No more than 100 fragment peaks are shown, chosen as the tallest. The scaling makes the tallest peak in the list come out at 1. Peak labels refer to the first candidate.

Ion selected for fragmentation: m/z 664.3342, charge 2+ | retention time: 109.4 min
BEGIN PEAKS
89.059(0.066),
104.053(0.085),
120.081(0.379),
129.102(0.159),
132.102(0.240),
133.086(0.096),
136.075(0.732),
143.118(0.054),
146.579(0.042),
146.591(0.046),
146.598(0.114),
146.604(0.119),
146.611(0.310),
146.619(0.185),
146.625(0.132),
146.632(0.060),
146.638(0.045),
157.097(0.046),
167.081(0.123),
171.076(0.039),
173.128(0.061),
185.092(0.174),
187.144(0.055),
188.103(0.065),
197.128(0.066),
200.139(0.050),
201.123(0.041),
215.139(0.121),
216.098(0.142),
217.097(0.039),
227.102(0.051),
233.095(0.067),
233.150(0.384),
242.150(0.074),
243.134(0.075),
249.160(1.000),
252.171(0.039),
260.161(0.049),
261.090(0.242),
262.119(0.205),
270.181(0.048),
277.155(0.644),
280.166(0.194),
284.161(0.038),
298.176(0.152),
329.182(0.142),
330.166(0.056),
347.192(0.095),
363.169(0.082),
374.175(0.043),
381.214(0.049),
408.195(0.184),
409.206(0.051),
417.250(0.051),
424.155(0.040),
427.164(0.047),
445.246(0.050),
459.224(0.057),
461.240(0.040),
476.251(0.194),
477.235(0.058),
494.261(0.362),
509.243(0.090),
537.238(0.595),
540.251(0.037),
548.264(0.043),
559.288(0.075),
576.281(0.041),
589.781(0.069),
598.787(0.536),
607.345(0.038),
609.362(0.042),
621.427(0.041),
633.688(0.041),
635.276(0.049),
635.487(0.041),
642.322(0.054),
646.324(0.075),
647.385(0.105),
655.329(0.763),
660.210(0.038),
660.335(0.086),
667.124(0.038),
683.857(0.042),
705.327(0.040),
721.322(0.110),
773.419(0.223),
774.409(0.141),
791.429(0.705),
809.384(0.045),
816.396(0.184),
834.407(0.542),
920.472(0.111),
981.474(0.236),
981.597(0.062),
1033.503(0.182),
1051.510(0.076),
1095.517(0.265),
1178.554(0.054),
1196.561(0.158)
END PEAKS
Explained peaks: 249.160 [a2]; 655.329 [precursor-H2O(2+)]; 136.075 [immonium Y]; 791.429 [y7]; 277.155 [b2]; 537.238 [b4]; 834.407 [b7]; 233.150 [y2]; 120.081 [immonium F]; 494.261 [y4]; 1095.517 [b9]; 261.090 [int(ME)]; 132.102 [y1]; 981.474 [b8]; 773.419 [y7-H2O]; 262.119 [int(FN)]; 280.166 [int(PSI-H2O)]; 476.251 [y4-H2O]; 816.396 [b7-H2O]; 408.195 [b3]; 1033.503 [y9-H2O]; 185.092 [int(PS)]; 1196.561 [b10]; 298.176 [int(PSI)]; 216.098 [int(NT)]; 329.182 [y3-H2O]; 774.409 [y7-NH3]; 167.081 [int(PS-H2O)]; 215.139 [y2-H2O]; 920.472 [y8]; 721.322 [b6]; 347.192 [y3]; 509.243 [a4]; 660.335 [int(PSIFNT)]; 104.053 [immonium M]; 363.169 [int(FNT)]; 1051.510 [y9]; 559.288 [int(PSIFN)]; 233.095 [int(ME-CO)]; 188.103 [int(NT-CO)]; 173.128 [int(SI-CO)]; 477.235 [y4-NH3]; 330.166 [y3-NH3]; 1178.554 [b10-H2O]; 227.102 [int(EP)]; 445.246 [int(PSIF)]; 157.097 [int(PS-CO)]; 374.175 [int(IME)]; 201.123 [int(SI)]; 607.345 [y5]
Suggested sequence: YIMEPSIFNTL
How sure: near certain
Other possibilities: none
Mods: none | Chemical formula: C62H94N12O18S | Theoretical neutral mass: 1326.6530 Da | Cleavages seen: 8 of 10 | Protein: Negative elongation factor C/D (NELFCD, Q8IXH7) | Species: Homo sapiens | Residues whose order the peaks leave open: Y1-I2, P5-S6

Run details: The sample was taken from Homo sapiens. Sample conditions: run type: fraction series; strain: SK-N-MC expressing HLA-A*02:01; material: cells; health: Ewing sarcoma; treatment: interferon gamma; dose: 100 IU/mL; time: 24 h; extract: HLA class I peptides (bb7.2 immunoprecipitation); fraction: 10. Enzyme field: none; sample not digested. Precursors were fragmented using HCD; instrument: Orbitrap Fusion.